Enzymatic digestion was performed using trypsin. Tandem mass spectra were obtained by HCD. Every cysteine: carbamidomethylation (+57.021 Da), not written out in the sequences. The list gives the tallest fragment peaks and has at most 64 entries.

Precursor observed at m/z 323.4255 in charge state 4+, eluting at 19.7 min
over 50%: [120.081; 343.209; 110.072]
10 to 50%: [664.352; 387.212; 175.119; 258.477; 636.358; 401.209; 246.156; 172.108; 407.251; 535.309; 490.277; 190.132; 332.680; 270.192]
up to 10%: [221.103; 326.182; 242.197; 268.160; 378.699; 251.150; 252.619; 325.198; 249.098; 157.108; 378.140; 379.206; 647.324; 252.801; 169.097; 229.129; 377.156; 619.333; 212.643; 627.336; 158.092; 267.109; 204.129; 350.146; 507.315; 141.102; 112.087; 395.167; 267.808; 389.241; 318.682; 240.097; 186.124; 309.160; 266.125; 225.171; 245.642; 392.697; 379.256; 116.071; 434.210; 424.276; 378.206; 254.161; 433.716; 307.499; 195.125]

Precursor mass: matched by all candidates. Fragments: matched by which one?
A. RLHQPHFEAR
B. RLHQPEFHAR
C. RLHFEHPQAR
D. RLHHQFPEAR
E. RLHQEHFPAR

Option E. Compare the matched b and y ions: 9 for A, 9 for B, 5 for C, 5 for D and 16 for E.

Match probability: 99%
Fragment assignments: 110.07 (immonium H), 112.09 (immonium R-17), 120.08 (immonium F), 141.10 (PA-28 internal), 157.11 (y1-18), 158.09 (y1-17), 169.10 (PA internal), 172.11 (y3(2+)), 175.12 (y1), 195.13 (b3-18(2+)), 204.13 (b3(2+)), 229.13 (y2-17), 242.20 (a2), 245.64 (y4(2+)), 246.16 (y2), 249.10 (EH-18 internal), 251.15 (LH internal), 266.13 (HQ internal), 267.11 (EH internal), 267.81 (b6(3+)), 268.16 (b4(2+)), 270.19 (b2), 325.20 (y3-18), 326.18 (y3-17), 332.68 (b5(2+)), 343.21 (y3), 377.16 (HQE-18 internal), 379.21 (LHQ internal), 379.26 (a3), 389.24 (b3-18), 392.70 (b6-17(2+)), 395.17 (HQE internal), 401.21 (b6(2+)), 407.25 (b3), 433.72 (y7-18(2+)), 434.21 (y7-17(2+)), 490.28 (y4), 507.32 (a4), 535.31 (b4), 627.34 (y5), 636.36 (a5), 647.32 (b5-17), 664.35 (b5)